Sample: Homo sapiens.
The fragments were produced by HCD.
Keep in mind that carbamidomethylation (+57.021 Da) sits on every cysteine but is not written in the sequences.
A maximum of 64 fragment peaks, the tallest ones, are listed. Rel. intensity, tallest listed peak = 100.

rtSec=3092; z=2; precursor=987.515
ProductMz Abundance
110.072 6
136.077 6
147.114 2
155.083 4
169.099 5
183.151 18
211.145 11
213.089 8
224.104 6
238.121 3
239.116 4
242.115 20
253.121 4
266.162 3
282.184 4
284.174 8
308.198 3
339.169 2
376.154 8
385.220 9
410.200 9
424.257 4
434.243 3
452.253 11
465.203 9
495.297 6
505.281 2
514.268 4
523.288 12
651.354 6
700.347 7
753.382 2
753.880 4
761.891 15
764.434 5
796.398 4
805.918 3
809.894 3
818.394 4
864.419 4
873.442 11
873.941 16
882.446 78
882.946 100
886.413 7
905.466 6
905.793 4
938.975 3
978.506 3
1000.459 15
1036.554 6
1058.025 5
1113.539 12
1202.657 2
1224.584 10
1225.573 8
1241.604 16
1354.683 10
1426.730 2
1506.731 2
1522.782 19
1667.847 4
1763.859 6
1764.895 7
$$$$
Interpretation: PLPGSPAIQINGEWETHK
Match probability: 99%
Other contenders: none found
Mods: none | Explained intensity: 77% | Protein match: Rho GTPase-activating protein 12 (ARHGAP12, Q8IWW6) | Observed mass: 1973.015 Da | Residues the ladder does not order: P1-L2, G4-S5, P6-A7, G12-E13
Interpreted peaks:
mz,ion
147.11,y1
284.17,y2
385.22,y3
514.27,y4
700.35,y5
886.41,y7
1000.46,y8
1113.54,y9
1241.60,y10
1354.68,y11
1522.78,y13
761.89,y13^2
882.45,y16^2
211.15,b2
308.20,b3
452.25,b5
266.16,y2-H2O
1224.58,y10-NH3
753.38,y13-NH3^2
796.40,y14-H2O^2
873.44,y16-H2O^2
873.94,y16-NH3^2
434.24,b5-H2O
183.15,a2
424.26,a5
978.51,precursor-H2O^2
155.08,int. PG
169.10,int. PA
224.10,int. PGS-H2O
239.12,int. TH
242.12,int. PGS
282.18,int. PAI
339.17,int. PGSP
523.29,int. PGSPAI
110.07,imm H
882.95,y16^2 iso1